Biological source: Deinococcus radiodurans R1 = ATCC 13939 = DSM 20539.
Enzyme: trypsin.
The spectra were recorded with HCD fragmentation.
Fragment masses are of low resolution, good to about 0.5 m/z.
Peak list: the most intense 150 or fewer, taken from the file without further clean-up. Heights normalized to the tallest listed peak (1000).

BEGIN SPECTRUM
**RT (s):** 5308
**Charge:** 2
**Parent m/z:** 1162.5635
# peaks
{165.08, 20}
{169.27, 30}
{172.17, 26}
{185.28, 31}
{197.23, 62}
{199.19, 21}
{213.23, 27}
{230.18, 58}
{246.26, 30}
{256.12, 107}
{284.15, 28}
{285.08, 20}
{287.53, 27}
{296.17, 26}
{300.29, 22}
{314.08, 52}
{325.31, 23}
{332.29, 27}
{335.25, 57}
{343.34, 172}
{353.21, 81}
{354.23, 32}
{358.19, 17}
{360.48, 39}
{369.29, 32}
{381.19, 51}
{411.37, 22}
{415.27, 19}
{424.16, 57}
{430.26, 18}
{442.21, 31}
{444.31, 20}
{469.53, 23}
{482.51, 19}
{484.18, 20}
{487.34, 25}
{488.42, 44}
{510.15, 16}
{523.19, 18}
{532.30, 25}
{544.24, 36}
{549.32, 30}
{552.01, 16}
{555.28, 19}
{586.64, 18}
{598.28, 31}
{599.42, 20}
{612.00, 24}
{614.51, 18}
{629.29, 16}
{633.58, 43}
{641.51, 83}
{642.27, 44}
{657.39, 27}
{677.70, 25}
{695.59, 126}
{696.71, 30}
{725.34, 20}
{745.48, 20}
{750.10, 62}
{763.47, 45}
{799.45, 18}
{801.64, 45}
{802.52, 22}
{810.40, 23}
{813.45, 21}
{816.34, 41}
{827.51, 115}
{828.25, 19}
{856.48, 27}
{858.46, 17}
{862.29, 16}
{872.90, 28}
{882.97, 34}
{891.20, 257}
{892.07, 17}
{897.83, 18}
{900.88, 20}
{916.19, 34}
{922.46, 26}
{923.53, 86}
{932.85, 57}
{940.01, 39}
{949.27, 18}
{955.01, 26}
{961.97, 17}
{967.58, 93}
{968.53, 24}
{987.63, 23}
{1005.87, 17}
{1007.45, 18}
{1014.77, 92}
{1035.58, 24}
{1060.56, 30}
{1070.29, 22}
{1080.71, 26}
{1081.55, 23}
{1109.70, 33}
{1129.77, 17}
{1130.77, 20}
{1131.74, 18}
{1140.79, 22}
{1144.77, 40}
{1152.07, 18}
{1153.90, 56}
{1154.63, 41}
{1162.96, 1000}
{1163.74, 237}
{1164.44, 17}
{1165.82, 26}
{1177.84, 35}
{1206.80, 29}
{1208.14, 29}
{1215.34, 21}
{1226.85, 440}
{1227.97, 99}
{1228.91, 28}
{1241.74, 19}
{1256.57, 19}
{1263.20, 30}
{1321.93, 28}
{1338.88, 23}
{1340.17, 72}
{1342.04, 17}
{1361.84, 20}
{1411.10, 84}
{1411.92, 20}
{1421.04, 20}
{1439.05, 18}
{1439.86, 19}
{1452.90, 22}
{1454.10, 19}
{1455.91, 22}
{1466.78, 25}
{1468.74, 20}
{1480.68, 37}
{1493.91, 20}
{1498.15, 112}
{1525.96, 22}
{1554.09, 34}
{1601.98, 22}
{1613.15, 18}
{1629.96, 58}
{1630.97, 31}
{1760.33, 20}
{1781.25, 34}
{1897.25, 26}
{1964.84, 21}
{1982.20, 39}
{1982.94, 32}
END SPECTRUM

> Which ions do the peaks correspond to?
185.28,a2
213.23,b2
246.26,y2
314.08,b3
343.34,y3
411.37,b4-H2O
544.24,b5
641.51,b6
677.70,y7-H2O
695.59,y7
696.71,y7 13C
799.45,a7
810.40,b7-NH3
827.51,b7
891.20,y16^2+
967.58,b9-H2O
1014.77,y9
1080.71,b10-H2O
1129.77,y10
1153.90,prec-H2O^2+
1177.84,b11-H2O
1226.85,y11
1227.97,y11 13C
1321.93,y12-H2O
1340.17,y12
1411.10,y13
1411.92,y13 13C
1466.78,b13
1498.15,y14
1629.96,b14
1630.97,b14 13C
1781.25,y16
1982.20,b18

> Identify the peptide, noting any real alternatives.
[-17.0265]-QTTDDPWSALPDRYPPGTPVK
Posterior probability: 0.99

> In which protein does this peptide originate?
Small ribosomal subunit protein bS1 (DR_1983, Q9RSY6), residues 454 to 474.

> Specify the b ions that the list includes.
b2, b3, b5, b6, b7, b13, b14 and b18.

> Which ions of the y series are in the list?
y2, y3, y7, y9, y10, y11, y12, y13, y14 and y16.